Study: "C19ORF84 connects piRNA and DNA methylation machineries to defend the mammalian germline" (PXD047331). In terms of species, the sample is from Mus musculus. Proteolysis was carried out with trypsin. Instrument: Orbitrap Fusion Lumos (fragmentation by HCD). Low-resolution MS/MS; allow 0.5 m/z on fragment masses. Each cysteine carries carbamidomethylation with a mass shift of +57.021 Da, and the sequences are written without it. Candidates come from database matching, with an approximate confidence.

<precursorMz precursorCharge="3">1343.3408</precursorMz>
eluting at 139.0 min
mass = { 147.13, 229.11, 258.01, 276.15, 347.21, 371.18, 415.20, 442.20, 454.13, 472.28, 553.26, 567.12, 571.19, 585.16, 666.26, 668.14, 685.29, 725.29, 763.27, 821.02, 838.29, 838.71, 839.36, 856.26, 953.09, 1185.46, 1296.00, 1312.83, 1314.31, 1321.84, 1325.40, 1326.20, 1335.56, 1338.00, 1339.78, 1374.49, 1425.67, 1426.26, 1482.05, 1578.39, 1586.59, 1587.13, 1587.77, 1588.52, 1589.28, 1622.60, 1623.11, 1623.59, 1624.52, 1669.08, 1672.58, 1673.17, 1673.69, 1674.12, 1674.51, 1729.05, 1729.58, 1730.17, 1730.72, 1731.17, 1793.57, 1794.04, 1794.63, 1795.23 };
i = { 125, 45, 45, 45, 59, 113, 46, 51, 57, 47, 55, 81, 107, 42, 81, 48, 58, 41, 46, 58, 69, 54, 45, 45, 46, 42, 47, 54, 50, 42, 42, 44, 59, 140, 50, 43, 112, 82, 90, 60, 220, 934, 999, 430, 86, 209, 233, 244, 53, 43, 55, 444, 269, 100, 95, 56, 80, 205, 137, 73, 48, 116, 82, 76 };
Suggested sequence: VTIQELTAPLLTTAQAKPGETQEEEANSGEEPFIETR - 0.90
Modified residues: none | Elemental formula: C173H279N45O65 | Intensity explained: 33% | Backbone bonds with an ion: 8 of 36 | Protein: Beclin-1 (Becn1, O88597) | Residues: 36-72 | Species: Mus musculus | Measured neutral mass: 4027.001 Da | Residues the ladder does not order: V1-Q4, P9-L10, L11-T12, T13-E35, T36-R37
Fragment matches: 1587.13 [y29(2+)]; 1673.17 [y31(2+)]; 1673.69 [b32-18(2+) or b32-17(2+)]; 1622.60 [y30(2+)]; 1794.04 [y33(2+)]; 571.19 [b5]; 1482.05 [y27(2+)]; 666.26 [b6-18]; 1729.58 [y32(2+)]; 553.26 [b5-18]; 442.20 [b4]; 258.01 [y2-18]; 276.15 [y2]; 1374.49 [y25(2+)]